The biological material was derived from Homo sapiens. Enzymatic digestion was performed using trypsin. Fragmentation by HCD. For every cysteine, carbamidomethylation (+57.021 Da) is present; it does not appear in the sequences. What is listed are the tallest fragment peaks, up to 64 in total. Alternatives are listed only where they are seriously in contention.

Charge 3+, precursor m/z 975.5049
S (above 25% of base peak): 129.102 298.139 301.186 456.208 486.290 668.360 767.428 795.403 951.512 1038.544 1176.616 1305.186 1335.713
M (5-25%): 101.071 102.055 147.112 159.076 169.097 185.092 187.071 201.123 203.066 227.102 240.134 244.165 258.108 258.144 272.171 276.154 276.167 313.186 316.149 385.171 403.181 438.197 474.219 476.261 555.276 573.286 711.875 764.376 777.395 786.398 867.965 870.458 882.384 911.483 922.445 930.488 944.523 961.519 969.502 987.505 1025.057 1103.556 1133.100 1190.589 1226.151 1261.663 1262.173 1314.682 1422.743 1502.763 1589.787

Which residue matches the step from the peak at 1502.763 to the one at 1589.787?
The distance between the peaks is 87.024, which fits the residue mass of serine (S), 87.032.

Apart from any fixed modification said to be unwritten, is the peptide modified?
Nope.

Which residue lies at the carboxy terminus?
The residue is lysine (K).

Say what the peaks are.
147.112: y1 +K, 276.154: y2 +E, 486.290: y4 +PL, 767.428: y7 +PPS, 951.512: y9 +PS, 476.261: y9^2+, 1038.544: y10 +S, 1335.713: y13 +PSL, 668.360: y13^2+, 1422.743: y14 +S, 711.875: y14^2+, 867.965: y17^2+ +PSK, 911.483: y18^2+ +S, 1025.057: y20^2+ +KV, 1133.100: y22^2+ +SE, 1226.151: y24^2+ +VS, 1261.663: y25^2+ +A, 1305.186: y26^2+ +S, 870.458: y26^3+, 203.066: b2 +DS, 316.149: b3 +I, 403.181: b4 +S, 474.219: b5 +A, 573.286: b6 +V, 1103.556: b11, 1190.589: b12 +S, 1502.763: b15 +PSK, 1589.787: b16 +S, 795.403: b16^2+, 987.505: b20^2+, 129.102: y1-H2O, 258.144: y2-H2O, 298.139: b3-H2O, 385.171: b4-H2O, 456.208: b5-H2O, 555.276: b6-H2O, 786.398: b16-H2O^2+, 969.502: prec-H2O^3+, 159.076: int(SA), 185.092: int(SP), 201.123: int(SI), 313.186: int(PSK), 102.055: imm(E), 1262.173: y25^2+ 13C

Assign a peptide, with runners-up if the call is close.
DSISAVSSEKVSPSKSPSLSPSPPSPLEK
Certainty: very strong